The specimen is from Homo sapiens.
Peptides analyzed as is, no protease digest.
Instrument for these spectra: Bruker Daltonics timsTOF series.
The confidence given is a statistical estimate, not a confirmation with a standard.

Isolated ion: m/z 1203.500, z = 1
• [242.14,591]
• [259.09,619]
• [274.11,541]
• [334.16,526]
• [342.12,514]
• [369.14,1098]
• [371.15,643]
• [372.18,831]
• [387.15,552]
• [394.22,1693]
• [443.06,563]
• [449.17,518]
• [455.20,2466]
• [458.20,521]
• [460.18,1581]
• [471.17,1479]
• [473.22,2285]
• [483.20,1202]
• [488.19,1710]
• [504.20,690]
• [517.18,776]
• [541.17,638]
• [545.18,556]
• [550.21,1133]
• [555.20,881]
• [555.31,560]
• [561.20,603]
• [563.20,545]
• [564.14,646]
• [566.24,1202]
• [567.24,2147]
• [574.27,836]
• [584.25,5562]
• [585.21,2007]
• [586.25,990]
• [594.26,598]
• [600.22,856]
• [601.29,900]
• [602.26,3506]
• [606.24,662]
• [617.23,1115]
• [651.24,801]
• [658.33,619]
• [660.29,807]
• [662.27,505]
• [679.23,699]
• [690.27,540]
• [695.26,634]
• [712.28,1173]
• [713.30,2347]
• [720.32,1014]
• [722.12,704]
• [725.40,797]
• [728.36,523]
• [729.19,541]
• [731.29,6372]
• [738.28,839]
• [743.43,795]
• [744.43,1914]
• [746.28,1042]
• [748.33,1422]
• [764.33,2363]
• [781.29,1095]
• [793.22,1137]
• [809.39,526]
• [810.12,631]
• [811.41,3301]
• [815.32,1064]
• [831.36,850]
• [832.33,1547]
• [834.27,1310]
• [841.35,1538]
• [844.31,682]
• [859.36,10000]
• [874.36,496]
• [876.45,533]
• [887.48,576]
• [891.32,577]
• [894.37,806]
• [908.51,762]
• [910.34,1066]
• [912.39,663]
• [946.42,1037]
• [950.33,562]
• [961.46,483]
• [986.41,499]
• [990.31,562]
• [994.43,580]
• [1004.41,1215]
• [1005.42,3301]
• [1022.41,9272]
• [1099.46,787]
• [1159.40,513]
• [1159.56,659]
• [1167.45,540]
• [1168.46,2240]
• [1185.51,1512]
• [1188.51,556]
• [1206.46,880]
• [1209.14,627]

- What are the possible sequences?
  EEITEEQYY
Posterior probability: 0.99
Could also be: n/a

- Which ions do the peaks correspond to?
  b2 (259.09) | internal EEQ-H2O (369.14) | b3 (372.18) | internal EEQ (387.15) | b4-H2O (455.20) | b4 (473.22) | internal TEEQ (488.19) | internal EEQY (550.21) | a5 (574.27) | b5-H2O (584.25) | y4-NH3 (585.21) | b5 (602.26) | b6-H2O (713.30) | b6 (731.29) | y6-NH3 (815.32) | a7 (831.36) | y6 (832.33) | b7-H2O (841.35) | b7 (859.36) | a8 (994.43) | b8-H2O (1004.41) | b8-NH3 (1005.42) | b8 (1022.41) | p-H2O (1185.51)

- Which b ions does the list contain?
  b2, b3, b4, b5, b6, b7 and b8.

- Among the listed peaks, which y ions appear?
  y6.

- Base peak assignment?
  The annotation at m/z 859.36 is b7, which stands for the first 7 residues (EEITEEQ), charge 1+.